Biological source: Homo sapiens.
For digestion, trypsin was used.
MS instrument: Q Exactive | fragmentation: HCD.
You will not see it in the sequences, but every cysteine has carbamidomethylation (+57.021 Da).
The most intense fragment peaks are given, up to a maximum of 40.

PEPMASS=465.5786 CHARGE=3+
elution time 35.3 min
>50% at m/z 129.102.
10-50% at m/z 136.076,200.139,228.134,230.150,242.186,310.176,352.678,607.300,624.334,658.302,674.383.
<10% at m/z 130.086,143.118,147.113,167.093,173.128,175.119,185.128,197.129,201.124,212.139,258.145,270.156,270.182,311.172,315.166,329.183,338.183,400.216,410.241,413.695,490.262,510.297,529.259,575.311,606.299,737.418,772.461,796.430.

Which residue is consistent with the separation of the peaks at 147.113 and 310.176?
The distance between the peaks is 163.063, which fits the residue mass of tyrosine (Y), 163.063.

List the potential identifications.
KAAEEEINSLYK, probability 0.99

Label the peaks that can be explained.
[(129.102, "y1-H2O"), (130.086, "y1-NH3"), (136.076, "imm Y"), (147.113, "y1"), (200.139, "b2"), (310.176, "y2"), (315.166, "internal INS"), (400.216, "b4"), (510.297, "y4"), (529.259, "b5"), (624.334, "y5"), (658.302, "b6"), (737.418, "y6")]

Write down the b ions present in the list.
b2, b4, b5 and b6.

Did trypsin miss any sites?
Uncut after K1; total 1.

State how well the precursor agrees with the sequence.
The calculated m/z equals 465.5769; accordingly, the error equals +3.6 ppm.

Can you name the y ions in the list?
y1, y2, y4, y5 and y6.